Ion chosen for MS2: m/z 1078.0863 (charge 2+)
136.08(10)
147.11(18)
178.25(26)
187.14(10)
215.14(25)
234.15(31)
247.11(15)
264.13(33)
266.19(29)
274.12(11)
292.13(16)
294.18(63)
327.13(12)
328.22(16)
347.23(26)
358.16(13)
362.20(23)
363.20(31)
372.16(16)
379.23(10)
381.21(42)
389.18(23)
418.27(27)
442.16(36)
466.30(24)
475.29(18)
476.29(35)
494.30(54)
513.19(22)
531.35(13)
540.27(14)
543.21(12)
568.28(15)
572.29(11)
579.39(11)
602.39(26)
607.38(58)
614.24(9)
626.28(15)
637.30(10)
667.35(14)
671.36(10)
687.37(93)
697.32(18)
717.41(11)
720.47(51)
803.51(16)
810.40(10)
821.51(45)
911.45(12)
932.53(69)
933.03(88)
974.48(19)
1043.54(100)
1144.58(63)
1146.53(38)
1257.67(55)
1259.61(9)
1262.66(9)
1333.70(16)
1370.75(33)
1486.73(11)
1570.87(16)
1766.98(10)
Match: QYPPVSIILTPNDDALALSK
Probability correct: 99%
Modifications: none
Matched intensity: 59%
Backbone bonds with an ion: 14 of 19
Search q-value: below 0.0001
Observed mass: 2154.158 Da
Ion assignments: y1 147.11 | y2 234.15 | y3 347.23 | y4 418.27 | y5 531.35 | y6 602.39 | y7 717.41 | y10 1043.54 | y11 1144.58 | y12 1257.67 | y13 1370.75 | y15 1570.87 | y17 1766.98 | y18(2+) 932.53 | b2 292.13 | b3 389.18 | b2-H2O 274.12 | b3-NH3 372.16 | b5-NH3 568.28 | a2 264.13 | internal PPV 294.18 | internal PND 327.13 | internal PPVS 381.21 | internal PNDD 442.16 | internal PPVSI 494.30 | internal PNDDA 513.19 | internal PPVSII 607.38 | internal PNDDAL 626.28 | imm(Y) 136.08 | y18(2+)+i 933.03
Likely interfering peptide: TLIEDVVQLGDATDPDINTK [z=2] - b2 215.14 | b3 328.22 | y3 362.20 | y4 475.29 | b5 572.29 | b6 671.36 | y6 687.37 | y9 974.48 | y11 1146.53 | y12 1259.61

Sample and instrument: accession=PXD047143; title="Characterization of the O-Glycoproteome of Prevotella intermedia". Sample from Prevotella intermedia ATCC 25611 = DSM 20706. Enzyme used for proteolysis: trypsin. The peptides were measured on Orbitrap Fusion Lumos.